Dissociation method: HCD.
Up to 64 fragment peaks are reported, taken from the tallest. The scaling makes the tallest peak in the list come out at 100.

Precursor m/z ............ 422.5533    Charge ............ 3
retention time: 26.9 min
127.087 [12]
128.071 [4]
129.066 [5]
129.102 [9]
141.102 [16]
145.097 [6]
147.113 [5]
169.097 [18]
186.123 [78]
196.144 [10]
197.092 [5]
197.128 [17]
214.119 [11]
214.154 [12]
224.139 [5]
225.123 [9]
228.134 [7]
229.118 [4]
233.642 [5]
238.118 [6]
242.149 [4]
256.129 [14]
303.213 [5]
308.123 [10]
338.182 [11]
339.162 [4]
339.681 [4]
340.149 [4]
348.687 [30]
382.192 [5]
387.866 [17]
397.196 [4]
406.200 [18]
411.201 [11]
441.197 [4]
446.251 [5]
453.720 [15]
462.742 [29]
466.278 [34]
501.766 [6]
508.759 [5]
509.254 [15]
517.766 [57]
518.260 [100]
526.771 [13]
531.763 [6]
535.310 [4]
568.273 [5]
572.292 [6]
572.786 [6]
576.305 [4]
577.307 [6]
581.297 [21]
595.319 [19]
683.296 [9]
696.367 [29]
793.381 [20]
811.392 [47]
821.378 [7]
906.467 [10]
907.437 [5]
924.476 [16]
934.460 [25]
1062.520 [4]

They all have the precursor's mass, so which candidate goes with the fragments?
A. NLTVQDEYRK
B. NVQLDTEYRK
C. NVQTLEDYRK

NVQLDTEYRK, listed as B. A count of matched b and y ions gives 7 for A, 14 for B and 10 for C.

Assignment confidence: very high
Fragment ions:
129.10 → y1-H2O
147.11 → y1
186.12 → a2
197.09 → b2-NH3
214.12 → b2
214.15 → int QL-CO
228.13 → int VQ
229.12 → int LD
233.64 → y3 2+
242.15 → int QL
303.21 → y2
339.68 → y5-H2O 2+
348.69 → y5 2+
397.20 → y6-H2O 2+
406.20 → y6 2+
462.74 → y7 2+
466.28 → y3
517.77 → y8-H2O 2+
518.26 → y8-NH3 2+
526.77 → y8 2+
576.31 → y9 2+
577.31 → y4-H2O
595.32 → y4
696.37 → y5
793.38 → y6-H2O
811.39 → y6
906.47 → y7-H2O
924.48 → y7